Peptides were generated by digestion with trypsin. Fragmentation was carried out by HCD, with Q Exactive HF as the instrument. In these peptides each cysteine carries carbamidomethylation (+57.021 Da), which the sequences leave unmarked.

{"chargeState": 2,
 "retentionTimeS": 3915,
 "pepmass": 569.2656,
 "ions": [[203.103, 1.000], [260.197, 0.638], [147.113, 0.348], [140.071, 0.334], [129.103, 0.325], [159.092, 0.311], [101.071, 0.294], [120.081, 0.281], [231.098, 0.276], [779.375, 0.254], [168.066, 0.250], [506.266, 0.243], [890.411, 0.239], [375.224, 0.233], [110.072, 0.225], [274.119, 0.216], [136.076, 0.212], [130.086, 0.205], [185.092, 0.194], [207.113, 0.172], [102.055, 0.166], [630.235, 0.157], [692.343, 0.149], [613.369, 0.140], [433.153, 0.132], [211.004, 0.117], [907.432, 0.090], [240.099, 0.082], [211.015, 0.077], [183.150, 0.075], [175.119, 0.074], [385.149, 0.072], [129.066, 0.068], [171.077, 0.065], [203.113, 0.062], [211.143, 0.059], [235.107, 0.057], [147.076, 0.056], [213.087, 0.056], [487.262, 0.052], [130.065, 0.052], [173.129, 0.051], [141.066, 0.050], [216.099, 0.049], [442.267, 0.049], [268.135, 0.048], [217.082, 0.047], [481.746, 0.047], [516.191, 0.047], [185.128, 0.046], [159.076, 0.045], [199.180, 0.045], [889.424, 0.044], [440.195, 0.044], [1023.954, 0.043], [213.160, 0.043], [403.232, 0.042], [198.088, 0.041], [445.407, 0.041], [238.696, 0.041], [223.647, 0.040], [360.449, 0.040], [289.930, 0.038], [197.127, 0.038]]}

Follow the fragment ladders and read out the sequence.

Precursor (2+) at m/z 569.2656: neutral mass 1136.517 Da.

y series, read from the C-terminus, beginning at water plus a proton (19.018):
y1 147.113: +128.095 = K
y2 260.197: +113.084 = L/I
y3 375.224: +115.027 = D
y4 506.266: +131.042 = M
y5 692.343: +186.077 = W
y6 779.375: +87.032 = S
y7 907.432: +128.057 = Q
Beyond the last y ion, up to the whole peptide (MH+): 230.09 = a gap that may be E + T, or M + V (this step gives no order)

What the steps support is <gap 230.09>QSWMDLK; they leave the rest open. Each L may be isoleucine.

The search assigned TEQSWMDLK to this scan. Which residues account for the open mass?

230.09 Da is TE, whose residues add up to 230.090.
Whole peptide: calculated 1136.517 Da, measured 1136.517.

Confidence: high, 99%
Interpreted peaks:
101.071 → immonium Q
102.055 → immonium E
129.103 → y1-H2O
130.086 → y1-NH3
147.113 → y1
159.092 → immonium W
198.088 → int. QS-H2O
203.103 → a2
213.087 → b2-H2O
216.099 → int. QS
231.098 → b2
260.197 → y2
274.119 → int. SW
375.224 → y3
433.153 → int. WMD
506.266 → y4
692.343 → y5
779.375 → y6
889.424 → y7-H2O
890.411 → y7-NH3
907.432 → y7